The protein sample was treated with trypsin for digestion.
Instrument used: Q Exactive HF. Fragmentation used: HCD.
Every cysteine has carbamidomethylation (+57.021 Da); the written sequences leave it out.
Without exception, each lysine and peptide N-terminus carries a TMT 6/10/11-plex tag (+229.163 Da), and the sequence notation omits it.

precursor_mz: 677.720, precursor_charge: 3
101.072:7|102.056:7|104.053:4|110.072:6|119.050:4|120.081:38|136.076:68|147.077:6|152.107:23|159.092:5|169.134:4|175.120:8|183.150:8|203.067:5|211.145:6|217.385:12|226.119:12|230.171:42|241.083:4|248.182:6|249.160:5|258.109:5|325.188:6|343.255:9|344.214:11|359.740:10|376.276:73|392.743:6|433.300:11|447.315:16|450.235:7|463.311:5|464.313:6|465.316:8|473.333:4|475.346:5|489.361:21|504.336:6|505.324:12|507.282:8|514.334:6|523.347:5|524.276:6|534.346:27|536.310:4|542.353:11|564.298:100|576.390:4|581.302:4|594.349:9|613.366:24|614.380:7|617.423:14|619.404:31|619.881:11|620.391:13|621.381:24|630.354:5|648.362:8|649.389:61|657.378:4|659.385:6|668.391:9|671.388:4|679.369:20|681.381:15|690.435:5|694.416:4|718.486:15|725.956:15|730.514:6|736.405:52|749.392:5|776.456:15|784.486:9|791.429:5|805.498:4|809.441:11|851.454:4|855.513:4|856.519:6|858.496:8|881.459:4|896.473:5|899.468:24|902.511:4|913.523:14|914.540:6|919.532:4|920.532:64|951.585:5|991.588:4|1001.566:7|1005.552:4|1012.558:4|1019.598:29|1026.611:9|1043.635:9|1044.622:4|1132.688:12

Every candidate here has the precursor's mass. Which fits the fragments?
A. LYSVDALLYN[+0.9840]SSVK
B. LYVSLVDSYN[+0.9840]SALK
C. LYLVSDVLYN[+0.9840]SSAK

Which one? C, LYLVSDVLYN[+0.9840]SSAK.

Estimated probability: 0.99
Peak identities:
136.08 imm(Y)
230.17 cleaved tag
343.26 b_1
376.28 y_1
447.32 y_2
450.24 y_6^2
534.35 y_3
619.40 b_3
621.38 y_4
736.41 y_5
805.50 b_5
881.46 y_6-H2O
899.47 y_6
902.51 b_6-H2O
920.53 b_6
1012.56 y_7
1019.60 b_7
1132.69 b_8